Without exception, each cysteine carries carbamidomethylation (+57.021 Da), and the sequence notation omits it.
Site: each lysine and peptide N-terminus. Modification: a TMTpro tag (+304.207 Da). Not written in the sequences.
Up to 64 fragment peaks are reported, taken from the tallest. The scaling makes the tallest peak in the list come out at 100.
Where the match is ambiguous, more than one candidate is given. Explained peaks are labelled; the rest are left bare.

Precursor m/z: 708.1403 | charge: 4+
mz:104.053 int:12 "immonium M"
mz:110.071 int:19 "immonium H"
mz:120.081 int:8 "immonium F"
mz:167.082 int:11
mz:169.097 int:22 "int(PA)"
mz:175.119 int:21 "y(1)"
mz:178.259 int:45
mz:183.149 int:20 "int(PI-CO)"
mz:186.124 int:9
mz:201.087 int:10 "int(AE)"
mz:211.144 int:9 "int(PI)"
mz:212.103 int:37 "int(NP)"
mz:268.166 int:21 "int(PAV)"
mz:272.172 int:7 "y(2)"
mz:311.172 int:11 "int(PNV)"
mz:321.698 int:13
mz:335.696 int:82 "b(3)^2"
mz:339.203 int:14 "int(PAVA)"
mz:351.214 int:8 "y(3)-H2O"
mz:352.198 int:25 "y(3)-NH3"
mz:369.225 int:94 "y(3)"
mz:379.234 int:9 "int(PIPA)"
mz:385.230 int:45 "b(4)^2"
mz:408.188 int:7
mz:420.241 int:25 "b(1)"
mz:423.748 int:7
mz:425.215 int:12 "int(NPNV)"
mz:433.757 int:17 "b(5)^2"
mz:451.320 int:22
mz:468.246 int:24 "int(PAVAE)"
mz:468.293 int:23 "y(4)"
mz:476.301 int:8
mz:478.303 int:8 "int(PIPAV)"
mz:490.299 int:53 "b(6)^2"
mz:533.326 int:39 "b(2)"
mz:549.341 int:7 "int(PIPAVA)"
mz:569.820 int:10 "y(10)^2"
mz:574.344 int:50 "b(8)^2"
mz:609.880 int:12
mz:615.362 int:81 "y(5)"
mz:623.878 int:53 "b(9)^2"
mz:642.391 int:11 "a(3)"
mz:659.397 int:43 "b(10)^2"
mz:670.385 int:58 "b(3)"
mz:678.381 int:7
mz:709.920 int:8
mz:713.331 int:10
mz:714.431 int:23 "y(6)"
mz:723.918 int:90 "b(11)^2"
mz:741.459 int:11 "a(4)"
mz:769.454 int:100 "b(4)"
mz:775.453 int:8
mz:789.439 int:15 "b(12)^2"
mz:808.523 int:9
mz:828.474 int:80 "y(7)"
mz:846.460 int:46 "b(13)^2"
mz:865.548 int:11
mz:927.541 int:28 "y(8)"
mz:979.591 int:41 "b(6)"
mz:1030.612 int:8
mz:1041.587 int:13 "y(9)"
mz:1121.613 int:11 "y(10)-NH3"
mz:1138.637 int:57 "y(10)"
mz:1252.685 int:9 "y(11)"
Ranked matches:
1) DLHVPIPAVAEMNPNVNVFVPPR, probability 0.99
Modifications: only the fixed ones; Monoisotopic mass: 2828.5332 Da; Bond coverage: 21 of 22; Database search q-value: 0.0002; From protein: Immunoglobulin heavy constant mu (Ighm, P01872); Position in protein: 98-120; Organism: Mus musculus; Neutral mass: 2828.532 Da
Looks chimeric with: VEIEAIAVQGPFIK, charge 3, m/z 708.10; its peaks: 451.320 -> y(1); 775.453 -> b(4); 808.523 -> y(4); 865.548 -> y(5); 1030.612 -> b(7)

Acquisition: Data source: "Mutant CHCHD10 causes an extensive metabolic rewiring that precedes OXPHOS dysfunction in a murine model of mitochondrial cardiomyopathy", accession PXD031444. The sample originates from Mus musculus. Heart tissue was minced, homogenized and lysed in 9 M urea, 50 mM Tris pH 8 with phosphatase and protease inhibitors. LC-MS/MS was run on an Orbitrap Fusion Lumos. Digestion enzyme: trypsin. Setup: Orbitrap Fusion Lumos, HCD.